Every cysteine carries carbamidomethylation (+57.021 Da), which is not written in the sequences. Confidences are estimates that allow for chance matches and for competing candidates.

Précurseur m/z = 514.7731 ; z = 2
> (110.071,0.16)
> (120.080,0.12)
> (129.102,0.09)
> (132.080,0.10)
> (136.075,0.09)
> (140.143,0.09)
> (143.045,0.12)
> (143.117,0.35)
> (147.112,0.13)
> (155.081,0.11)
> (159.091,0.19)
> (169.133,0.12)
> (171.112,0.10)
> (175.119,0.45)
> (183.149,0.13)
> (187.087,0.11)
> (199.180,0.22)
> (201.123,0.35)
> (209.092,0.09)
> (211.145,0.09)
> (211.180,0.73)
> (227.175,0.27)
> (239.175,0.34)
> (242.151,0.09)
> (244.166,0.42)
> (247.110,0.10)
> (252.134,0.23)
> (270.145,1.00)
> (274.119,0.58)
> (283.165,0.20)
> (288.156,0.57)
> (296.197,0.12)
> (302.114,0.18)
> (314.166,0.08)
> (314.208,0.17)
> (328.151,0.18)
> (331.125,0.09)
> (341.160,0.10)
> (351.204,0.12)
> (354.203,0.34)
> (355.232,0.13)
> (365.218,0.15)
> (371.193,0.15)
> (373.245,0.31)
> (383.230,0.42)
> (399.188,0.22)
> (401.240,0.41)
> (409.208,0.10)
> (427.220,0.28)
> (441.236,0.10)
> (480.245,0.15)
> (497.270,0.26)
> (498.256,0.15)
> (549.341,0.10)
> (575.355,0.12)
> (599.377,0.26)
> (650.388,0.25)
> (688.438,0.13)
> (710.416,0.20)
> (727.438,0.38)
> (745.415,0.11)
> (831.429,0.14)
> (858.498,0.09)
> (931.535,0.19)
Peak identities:
a2: 274.119
y2: 244.166
y6: 727.438
y5: 599.377
imm. W: 159.091
b2: 302.114
y1: 147.112
y1-H2O: 129.102
Candidate: DWQLELPK
Conf.: probable
Chemical formula: C48H73N11O14
Intensity explained: 16%
Source protein: Transient receptor potential cation channel subfamily M member 1 (TRPM1, Q7Z4N2)
Protein positions: 91-98
Organism: Homo sapiens
Order not fixed by the main ion series: D1-W2, L4-L6

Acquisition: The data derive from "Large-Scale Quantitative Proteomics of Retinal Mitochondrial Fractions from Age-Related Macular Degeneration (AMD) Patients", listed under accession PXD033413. Organism: Homo sapiens. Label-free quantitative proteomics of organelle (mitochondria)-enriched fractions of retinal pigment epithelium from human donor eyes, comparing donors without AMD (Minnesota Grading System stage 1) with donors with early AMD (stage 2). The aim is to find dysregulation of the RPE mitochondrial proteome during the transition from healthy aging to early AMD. Sample conditions: material: retinal pigment epithelium, organelle-enriched fraction; clinical group: no AMD (Minnesota Grading System stage 1). Protein digestion was performed with trypsin. Which instrument? Orbitrap Fusion Lumos.